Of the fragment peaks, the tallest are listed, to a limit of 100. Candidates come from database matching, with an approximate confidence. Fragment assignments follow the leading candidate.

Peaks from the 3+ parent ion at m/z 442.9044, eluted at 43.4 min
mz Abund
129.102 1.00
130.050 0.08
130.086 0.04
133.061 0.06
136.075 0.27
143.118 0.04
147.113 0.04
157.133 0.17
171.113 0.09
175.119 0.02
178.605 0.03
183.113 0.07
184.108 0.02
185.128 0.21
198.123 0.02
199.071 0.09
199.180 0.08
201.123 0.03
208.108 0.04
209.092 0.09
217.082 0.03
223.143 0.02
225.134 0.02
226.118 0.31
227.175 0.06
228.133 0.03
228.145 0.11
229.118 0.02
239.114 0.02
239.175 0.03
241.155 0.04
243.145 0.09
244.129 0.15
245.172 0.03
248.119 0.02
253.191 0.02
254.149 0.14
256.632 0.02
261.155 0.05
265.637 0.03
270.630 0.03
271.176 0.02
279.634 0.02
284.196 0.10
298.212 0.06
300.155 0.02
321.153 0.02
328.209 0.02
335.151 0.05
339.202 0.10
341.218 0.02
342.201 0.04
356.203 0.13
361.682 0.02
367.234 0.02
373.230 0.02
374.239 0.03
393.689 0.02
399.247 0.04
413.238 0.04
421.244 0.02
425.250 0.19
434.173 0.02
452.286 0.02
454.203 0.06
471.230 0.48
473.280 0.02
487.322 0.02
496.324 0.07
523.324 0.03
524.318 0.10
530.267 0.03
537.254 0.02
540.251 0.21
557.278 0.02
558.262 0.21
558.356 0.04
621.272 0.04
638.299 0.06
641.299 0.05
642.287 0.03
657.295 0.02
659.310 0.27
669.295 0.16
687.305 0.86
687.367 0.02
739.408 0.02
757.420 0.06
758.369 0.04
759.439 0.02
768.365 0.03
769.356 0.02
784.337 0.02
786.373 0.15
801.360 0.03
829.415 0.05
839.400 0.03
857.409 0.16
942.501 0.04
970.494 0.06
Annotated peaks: 129.10 [y1-H2O], 130.09 [y1-NH3], 147.11 [y1], 178.61 [b3²⁺], 226.12 [y2-H2O], 228.15 [b2], 244.13 [y2], 270.63 [b5-H2O²⁺], 279.63 [b5²⁺], 284.20 [int(VAL)], 298.21 [int(ALL)], 300.16 [int(EVA)], 328.21 [a3], 335.15 [b6-H2O²⁺], 339.20 [y3-H2O], 356.20 [b3], 393.69 [b7²⁺], 413.24 [int(EVAL)], 452.29 [y4-H2O], 454.20 [b4-NH3], 471.23 [b4], 530.27 [a5], 540.25 [b5-H2O], 558.26 [b5], 659.31 [a6], 669.30 [b6-H2O], 687.31 [b6], 768.37 [b7-H2O], 786.37 [b7], 829.42 [a8], 839.40 [b8-H2O], 857.41 [b8], 942.50 [a9], 970.49 [b9]
Likeliest peptide: RAQDSEVALLN[Ammonia-loss]K (toss-up)
Neutral mass: 1325.691 Da

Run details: Species: Marchantia polymorpha. For digestion, trypsin was used. Instrument = Orbitrap Exploris 480; fragmentation = HCD.